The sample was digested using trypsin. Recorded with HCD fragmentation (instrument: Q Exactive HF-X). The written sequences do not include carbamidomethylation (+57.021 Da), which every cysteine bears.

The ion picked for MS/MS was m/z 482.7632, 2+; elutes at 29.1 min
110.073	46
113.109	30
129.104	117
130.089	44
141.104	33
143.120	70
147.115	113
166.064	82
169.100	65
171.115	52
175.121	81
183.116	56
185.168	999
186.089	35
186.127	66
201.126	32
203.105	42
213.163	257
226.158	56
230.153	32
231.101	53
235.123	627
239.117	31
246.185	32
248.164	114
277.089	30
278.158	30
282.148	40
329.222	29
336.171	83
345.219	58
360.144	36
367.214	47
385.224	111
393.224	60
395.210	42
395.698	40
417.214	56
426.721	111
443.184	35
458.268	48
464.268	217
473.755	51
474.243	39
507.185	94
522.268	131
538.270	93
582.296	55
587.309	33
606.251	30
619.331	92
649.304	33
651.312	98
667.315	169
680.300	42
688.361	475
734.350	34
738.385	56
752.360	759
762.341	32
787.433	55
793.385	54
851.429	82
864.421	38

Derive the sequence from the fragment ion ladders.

The 2+ precursor ion, m/z 482.7632, has neutral mass 963.512 Da.

Here is the y series, read from the C-terminus and starting from water plus a proton (19.018):
y1 147.115: +128.097 = K
y2 246.185: +99.070 = V
y3 393.224: +147.039 = M(+15.99)
y4 522.268: +129.044 = E
y5 651.312: +129.044 = E
y6 752.360: +101.048 = T
y7 851.429: +99.069 = V
Last y -> MH+ (whole peptide): 113.09 = L/I

The match is LVTEEM[Oxidation]VK (calculated mass 963.495 Da). Telling L from I takes more than these masses.

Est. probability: 99%
Identified fragments:
129.104: y1-H2O
130.089: y1-NH3
147.115: y1
183.116: VT-H2O internal
185.168: a2
201.126: VT internal
203.105: TE-CO internal
213.163: b2
231.101: TE internal
246.185: y2
277.089: EM[Oxidation] internal
329.222: y3-CH4SO
360.144: TEE internal
393.224: y3
417.214: y7-H2O++
458.268: y4-CH4SO
473.755: prec-H2O++
507.185: TEEM[Oxidation] internal
522.268: y4
587.309: y5-CH4SO
651.312: y5
688.361: y6-CH4SO
734.350: y6-H2O
752.360: y6
787.433: y7-CH4SO
851.429: y7